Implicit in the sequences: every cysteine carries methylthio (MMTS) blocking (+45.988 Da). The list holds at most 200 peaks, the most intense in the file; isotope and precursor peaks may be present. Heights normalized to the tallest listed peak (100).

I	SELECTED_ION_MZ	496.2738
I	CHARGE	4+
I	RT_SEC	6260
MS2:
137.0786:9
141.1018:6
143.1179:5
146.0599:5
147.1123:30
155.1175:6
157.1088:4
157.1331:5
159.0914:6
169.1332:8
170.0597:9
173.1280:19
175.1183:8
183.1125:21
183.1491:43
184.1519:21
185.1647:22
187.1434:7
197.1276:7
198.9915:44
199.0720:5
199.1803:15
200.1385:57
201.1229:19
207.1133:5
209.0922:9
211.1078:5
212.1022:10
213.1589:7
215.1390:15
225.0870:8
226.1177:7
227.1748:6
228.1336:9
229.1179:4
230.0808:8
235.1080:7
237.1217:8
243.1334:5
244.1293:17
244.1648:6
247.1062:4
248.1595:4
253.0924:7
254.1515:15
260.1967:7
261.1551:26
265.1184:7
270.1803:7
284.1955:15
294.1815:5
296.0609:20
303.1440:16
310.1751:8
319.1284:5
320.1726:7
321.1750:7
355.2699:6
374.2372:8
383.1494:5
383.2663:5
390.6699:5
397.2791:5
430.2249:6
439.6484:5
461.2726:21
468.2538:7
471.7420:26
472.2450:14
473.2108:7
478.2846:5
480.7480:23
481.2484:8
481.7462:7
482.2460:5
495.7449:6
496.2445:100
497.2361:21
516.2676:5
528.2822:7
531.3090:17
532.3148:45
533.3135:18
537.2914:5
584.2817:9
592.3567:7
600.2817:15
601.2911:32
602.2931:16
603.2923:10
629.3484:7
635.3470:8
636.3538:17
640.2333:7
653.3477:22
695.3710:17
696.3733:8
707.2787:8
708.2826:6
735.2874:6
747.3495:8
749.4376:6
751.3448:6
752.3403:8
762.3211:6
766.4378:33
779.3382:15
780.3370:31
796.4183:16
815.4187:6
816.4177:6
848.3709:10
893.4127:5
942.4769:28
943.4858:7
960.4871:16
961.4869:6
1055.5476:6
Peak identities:
y_1 +K: 147.1123
y_2 +N: 261.1551
y_3 +L: 374.2372
y_4 +S: 461.2726
y_5 +A: 532.3148
y_6 +Y: 695.3710
y_7 +T: 796.4183
b_4: 516.2676
b_5 +I: 629.3484
b_7 2+ +TE: 430.2249
b_8 +T: 960.4871
b_8 2+: 480.7480
b_9 2+ +I: 537.2914
y_2-NH3: 244.1293
b_8-H2O: 942.4769
b_8-H2O 2+: 471.7420
b_9-H2O 2+: 528.2822
b_11-H2O 2+: 635.3470
b_8-H2O 2+ isotope: 472.2450
b_8 2+ isotope: 481.2484
b_8 2+ 2nd isotope: 481.7462
b_8 2+ 3rd isotope: 482.2460
y_5 isotope: 533.3135
y_6 isotope: 696.3733
b_8-H2O isotope: 943.4858
b_8 isotope: 961.4869
Candidate: IQHHITETILTYASLNK, probability 0.99
Molecular formula: C89H144N24O27 | Monoisotopic mass: 1981.0633 Da | Precursor mass error: +1.4 ppm | Protein match: Low-affinity phosphate transporter PHO91 (PHO91, P27514) | Location: 273-289 | Taxon: Saccharomyces cerevisiae | Measured neutral mass: 1981.066 Da | Order not shown by the fragments: I1-H4, T6-E7

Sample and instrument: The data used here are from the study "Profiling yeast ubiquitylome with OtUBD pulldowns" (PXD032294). Source species: Saccharomyces cerevisiae. The sample: material: whole cell lysate, affinity pulldown eluate; medium: YPD; time: mid-exponential phase. Enzymatic digestion was performed using trypsin. Acquisition was done on Q Exactive.